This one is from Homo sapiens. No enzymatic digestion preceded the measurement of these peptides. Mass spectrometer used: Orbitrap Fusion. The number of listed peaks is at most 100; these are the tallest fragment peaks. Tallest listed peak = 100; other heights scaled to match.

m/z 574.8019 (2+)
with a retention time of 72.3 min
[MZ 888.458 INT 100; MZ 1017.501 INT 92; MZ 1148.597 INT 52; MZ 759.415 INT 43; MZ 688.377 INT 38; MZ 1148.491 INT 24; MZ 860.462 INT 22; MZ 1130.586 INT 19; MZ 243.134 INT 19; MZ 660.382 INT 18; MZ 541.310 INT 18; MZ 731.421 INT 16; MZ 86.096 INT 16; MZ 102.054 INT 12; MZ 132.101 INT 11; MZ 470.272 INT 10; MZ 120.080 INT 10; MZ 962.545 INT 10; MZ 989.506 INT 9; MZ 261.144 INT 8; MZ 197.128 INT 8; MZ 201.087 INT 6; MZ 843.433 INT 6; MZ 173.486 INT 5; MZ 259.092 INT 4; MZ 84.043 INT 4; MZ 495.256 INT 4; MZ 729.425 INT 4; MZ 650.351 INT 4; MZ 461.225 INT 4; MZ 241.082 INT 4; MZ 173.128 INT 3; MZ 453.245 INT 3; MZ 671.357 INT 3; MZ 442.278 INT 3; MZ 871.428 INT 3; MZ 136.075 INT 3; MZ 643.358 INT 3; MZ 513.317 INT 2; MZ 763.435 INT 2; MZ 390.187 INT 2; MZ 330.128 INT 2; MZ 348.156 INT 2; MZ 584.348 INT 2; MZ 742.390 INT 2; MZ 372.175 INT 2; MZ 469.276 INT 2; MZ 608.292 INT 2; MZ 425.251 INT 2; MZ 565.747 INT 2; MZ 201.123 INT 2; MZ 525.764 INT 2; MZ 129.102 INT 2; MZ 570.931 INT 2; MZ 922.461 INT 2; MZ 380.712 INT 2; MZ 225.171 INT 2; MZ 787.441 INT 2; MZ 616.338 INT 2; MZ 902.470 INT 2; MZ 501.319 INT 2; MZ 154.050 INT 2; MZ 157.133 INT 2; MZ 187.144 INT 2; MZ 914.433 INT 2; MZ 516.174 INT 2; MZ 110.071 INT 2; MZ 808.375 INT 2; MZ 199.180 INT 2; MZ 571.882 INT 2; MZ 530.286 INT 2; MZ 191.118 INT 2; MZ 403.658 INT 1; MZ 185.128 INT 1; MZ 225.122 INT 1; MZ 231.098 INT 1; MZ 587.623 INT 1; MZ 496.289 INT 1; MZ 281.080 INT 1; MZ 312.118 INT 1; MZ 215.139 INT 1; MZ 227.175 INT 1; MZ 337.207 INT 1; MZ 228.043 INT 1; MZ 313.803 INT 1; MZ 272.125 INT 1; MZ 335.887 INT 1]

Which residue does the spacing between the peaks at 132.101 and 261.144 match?
A residue mass of 129.043, that of glutamate (E), matches the observed gap of 129.043.

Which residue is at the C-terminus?
L/I, leucine or isoleucine.

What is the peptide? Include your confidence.
RLAEAFAEEL
Estimated confidence: confident

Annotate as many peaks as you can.
y1 (132.101), y2 (261.144), y3 (390.187), y4 (461.225), y5 (608.292), y7 (808.375), b4 (470.272), b5 (541.310), b6 (688.377), b7 (759.415), b8 (888.458), b9 (1017.501), y2-H2O (243.134), y3-H2O (372.175), b4-NH3 (453.245), b6-NH3 (671.357), b7-NH3 (742.390), b8-NH3 (871.428), a4 (442.278), a5 (513.317), a6 (660.382), a7 (731.421), a8 (860.462), a9 (989.506), precursor (1148.597), LA-CO internal (157.133), LA internal (185.128), AE internal (201.087), EE-CO internal (231.098), EE-H2O internal (241.082), EE internal (259.092), AEA internal (272.125), AEE-H2O internal (312.118), AEE internal (330.128), EAF internal (348.156), imm L/I (86.096), imm E (102.054), imm F (120.080)

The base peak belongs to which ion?
The peak at m/z 888.458 is the ion b8, which here means the first 8 residues (RLAEAFAE), charge 1+.

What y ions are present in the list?
y1, y2, y3, y4, y5 and y7.